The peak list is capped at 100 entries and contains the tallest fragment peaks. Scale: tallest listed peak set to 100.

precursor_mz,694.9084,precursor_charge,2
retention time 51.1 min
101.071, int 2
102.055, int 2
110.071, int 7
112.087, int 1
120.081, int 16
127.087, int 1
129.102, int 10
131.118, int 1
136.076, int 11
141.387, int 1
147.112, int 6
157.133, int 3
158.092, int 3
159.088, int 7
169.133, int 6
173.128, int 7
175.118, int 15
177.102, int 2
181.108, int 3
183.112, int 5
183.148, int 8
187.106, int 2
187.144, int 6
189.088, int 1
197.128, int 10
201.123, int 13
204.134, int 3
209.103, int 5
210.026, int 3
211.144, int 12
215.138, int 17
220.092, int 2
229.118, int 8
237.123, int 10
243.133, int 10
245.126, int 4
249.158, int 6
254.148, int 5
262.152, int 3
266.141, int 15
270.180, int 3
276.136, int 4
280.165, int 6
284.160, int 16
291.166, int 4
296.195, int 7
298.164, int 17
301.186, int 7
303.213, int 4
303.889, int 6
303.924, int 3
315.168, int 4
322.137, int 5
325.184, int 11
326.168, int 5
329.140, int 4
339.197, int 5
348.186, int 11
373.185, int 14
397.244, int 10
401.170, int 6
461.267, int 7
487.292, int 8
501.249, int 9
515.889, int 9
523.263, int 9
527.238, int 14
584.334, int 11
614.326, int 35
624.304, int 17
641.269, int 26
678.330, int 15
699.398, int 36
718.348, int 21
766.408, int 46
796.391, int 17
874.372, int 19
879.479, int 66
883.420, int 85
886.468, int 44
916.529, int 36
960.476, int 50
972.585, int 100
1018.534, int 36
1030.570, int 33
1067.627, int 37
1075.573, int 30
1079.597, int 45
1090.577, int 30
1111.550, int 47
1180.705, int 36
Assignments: 147.112: y1+; 204.134: y2+; 291.166: y3+; 348.186: y4+; 461.267: y5+; 766.408: y8+; 879.479: y9+; 1079.597: y11+; 211.144: b2+; 129.102: y1-H2O+; 187.106: y2-NH3+; 183.148: a2+; 120.081: Imm-F
Top hit: LPVTVITGFLGSGK
Match probability: 0.99
PTMs: none
Precursor error: -3.8 ppm
Bonds covered: 9 of 13
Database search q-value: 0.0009
Measured neutral mass: 1387.802 Da
Order not shown by the fragments: L1-P2, T4-V5, T7-F9

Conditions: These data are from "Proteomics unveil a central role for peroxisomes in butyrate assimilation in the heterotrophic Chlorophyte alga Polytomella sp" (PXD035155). Sample species: Polytomella sp. SAG 198.80. Experimental condition: strain: SAG 198.80; material: cells; medium: HAP medium with acetate (1 gC/L); time: exponential growth phase. enzyme=trypsin. Instrument = Q Exactive HF.